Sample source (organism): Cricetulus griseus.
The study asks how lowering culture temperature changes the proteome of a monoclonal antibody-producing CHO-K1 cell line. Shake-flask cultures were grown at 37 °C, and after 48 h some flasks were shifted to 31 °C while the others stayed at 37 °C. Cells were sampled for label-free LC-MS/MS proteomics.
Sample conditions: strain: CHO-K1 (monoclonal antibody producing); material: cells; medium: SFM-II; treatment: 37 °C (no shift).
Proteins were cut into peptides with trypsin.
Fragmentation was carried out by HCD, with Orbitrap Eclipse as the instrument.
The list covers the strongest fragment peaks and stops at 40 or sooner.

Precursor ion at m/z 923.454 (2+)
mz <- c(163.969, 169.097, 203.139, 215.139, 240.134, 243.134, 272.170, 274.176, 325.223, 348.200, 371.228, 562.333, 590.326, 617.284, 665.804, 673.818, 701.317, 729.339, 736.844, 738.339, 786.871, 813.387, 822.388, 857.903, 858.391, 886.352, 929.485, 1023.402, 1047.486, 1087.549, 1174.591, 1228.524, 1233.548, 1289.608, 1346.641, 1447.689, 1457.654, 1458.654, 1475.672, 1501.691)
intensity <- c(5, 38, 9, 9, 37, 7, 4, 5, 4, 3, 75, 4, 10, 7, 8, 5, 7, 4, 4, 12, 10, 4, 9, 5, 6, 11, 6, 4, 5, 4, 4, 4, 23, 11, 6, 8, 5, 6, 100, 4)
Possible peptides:
1) LEPLHPNQGTSDGEPAAI (confident)
Modified residues: none; Molecular formula: C79H124N22O29; Calculated mass: 1844.8905 Da; Intensity explained: 80%; Bonds covered: 11 of 17; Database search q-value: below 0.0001; Measured neutral mass: 1844.893 Da
Annotated peaks:
* 203.139 = y2
* 274.176 = y3
* 371.228 = y4
* 243.134 = b2
* 590.326 = b5
* 929.485 = b8
* 1087.549 = b10
* 1174.591 = b11
* 1289.608 = b12
* 1346.641 = b13
* 673.818 = b13++
* 1475.672 = b14
* 738.339 = b14++
* 786.871 = b15++
* 822.388 = b16++
* 857.903 = b17++
* 858.391 = y17-NH3++
* 1457.654 = b14-H2O
* 1458.654 = b14-NH3
* 729.339 = b14-H2O++
* 813.387 = b16-H2O++
* 215.139 = a2
* 562.333 = a5
* 169.097 = internal PA
* 240.134 = internal PAA
* 348.200 = internal PLH